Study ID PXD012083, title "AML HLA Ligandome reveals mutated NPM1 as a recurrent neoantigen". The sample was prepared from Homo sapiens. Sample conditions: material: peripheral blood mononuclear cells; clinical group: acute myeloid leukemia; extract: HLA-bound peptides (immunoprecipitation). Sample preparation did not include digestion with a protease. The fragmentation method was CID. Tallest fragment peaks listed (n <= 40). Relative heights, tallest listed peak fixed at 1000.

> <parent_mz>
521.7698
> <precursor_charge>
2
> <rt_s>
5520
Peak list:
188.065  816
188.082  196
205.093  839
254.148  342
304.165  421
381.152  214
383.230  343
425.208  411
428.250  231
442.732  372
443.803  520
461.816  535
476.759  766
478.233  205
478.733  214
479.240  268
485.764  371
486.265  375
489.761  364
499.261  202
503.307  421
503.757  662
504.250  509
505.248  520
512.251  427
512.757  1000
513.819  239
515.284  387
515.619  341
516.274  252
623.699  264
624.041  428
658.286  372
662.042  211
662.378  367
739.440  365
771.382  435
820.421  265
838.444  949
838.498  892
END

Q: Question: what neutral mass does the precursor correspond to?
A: First m/z − 1.00728, then × 2: 1041.525 Da.

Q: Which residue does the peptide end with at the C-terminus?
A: Tryptophan, symbol W.

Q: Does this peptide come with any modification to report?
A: No, none.

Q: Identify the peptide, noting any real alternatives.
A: GTLLQHSTW
P(correct): 99%

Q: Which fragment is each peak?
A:
658.29 y5
771.38 y6
442.73 y7(2+)
838.44 b8
254.15 b3-18
820.42 b8-18
512.76 prec-18(2+)